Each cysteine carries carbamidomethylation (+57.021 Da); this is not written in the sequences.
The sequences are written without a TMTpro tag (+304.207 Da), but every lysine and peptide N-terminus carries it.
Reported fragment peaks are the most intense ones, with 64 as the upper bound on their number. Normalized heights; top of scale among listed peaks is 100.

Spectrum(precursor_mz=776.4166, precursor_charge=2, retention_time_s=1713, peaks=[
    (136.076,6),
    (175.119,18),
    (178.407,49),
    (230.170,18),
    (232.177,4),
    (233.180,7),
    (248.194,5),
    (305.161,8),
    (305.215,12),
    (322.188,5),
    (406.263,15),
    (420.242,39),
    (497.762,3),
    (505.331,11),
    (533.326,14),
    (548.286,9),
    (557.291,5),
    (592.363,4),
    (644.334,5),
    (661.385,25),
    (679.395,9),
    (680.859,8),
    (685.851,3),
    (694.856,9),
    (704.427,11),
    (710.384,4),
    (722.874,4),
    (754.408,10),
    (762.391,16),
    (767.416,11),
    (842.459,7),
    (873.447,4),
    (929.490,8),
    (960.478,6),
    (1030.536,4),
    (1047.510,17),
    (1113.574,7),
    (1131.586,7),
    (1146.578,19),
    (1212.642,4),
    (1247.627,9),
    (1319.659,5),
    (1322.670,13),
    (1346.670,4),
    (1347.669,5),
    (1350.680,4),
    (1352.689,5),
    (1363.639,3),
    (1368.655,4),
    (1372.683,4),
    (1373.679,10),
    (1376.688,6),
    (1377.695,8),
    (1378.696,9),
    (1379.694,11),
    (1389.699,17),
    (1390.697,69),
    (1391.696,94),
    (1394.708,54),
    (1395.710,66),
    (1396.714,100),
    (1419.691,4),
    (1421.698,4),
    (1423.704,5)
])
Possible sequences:
- TVSSYSTTVFR: 0.90
Molecular formula: C63[13C]7H111N15[15N]2O22 | Calculated mass: 1550.8265 Da | Explained intensity: 22% | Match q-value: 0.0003 | From protein: Oxysterol-binding protein 1 (OSBP, P22059) | Protein positions: 480-490 | Observed mass: 1550.819 Da
Peak annotations: 175.12 y1 | 322.19 y2 | 710.38 y6 | 873.45 y7 | 960.48 y8 | 1047.51 y9 | 1146.58 y10 | 406.26 b1 | 505.33 b2 | 592.36 b3 | 679.40 b4 | 842.46 b5 | 929.49 b6 | 1030.54 b7 | 1131.59 b8 | 305.16 y2-NH3 | 661.39 b4-H2O | 1113.57 b8-H2O | 1212.64 b9-H2O | 767.42 parent-H2O++ | 136.08 immonium Y | 305.22 tag ion

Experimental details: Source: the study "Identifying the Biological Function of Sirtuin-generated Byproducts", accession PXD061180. The sample under study is from Homo sapiens. Sample details: strain: HCT116; material: cell lysate; extract: soluble fraction after 48-58 °C heat gradient; multiplexed treatments: water control, O-acetyl-ADP-ribose, ADP-ribose, nicotinamide, NAD, AMP (1 mM each). Protease: trypsin. Acquisition details: instrument Orbitrap Fusion Lumos, fragmentation HCD.